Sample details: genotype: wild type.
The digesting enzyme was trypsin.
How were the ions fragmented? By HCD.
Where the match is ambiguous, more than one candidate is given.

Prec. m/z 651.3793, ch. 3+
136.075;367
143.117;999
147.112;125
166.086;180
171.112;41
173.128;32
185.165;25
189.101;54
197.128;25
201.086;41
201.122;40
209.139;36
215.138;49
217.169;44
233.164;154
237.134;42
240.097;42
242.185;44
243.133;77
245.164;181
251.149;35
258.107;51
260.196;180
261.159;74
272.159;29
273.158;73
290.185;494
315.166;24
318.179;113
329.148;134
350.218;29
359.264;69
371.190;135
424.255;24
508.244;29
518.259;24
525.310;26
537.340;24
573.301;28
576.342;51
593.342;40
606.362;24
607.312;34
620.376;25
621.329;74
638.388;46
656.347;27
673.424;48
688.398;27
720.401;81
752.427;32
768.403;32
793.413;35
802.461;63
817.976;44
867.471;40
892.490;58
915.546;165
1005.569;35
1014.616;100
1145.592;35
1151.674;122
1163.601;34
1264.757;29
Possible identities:
- [+57.0215]-LFLEQIHVLENSLVLK (prob. 90%)
Backbone bonds with an ion: 11 of 15; Observed mass: 1951.116 Da; Stretches of unproven order: L3-Q5, N11-L13
Peak annotations:
136.075;367 [?]
143.117;999 [a1]
147.112;125 [y1]
166.086;180 [?]
171.112;41 [b1]
173.128;32 [SL-CO internal]
185.165;25 [?]
189.101;54 [?]
197.128;25 [?]
201.086;41 [?]
201.122;40 [SL internal]
209.139;36 [HV-CO internal]
215.138;49 [LE-CO internal]
217.169;44 [?]
233.164;154 [FL-CO internal]
237.134;42 [HV internal]
240.097;42 [EQ-H2O internal]
242.185;44 [y2-H2O]
243.133;77 [LE internal]
245.164;181 [?]
251.149;35 [IH internal]
258.107;51 [EQ internal]
260.196;180 [y2]
261.159;74 [FL internal]
272.159;29 [?]
273.158;73 [?]
290.185;494 [a2]
315.166;24 [NSL internal]
318.179;113 [b2]
329.148;134 [?]
350.218;29 [IHV internal]
359.264;69 [y3]
371.190;135 [LEQ internal]
424.255;24 [?]
508.244;29 [?]
518.259;24 [FLEQ internal]
525.310;26 [?]
537.340;24 [?]
573.301;28 [?]
576.342;51 [y10++]
593.342;40 [?]
606.362;24 [?]
607.312;34 [?]
620.376;25 [?]
621.329;74 [?]
638.388;46 [?]
656.347;27 [?]
673.424;48 [y6]
688.398;27 [y12-NH3++]
720.401;81 [?]
752.427;32 [y13-H2O++]
768.403;32 [?]
793.413;35 [?]
802.461;63 [y7]
817.976;44 [y14++]
867.471;40 [?]
892.490;58 [?]
915.546;165 [y8]
1005.569;35 [?]
1014.616;100 [y9]
1145.592;35 [?]
1151.674;122 [y10]
1163.601;34 [?]
1264.757;29 [y11]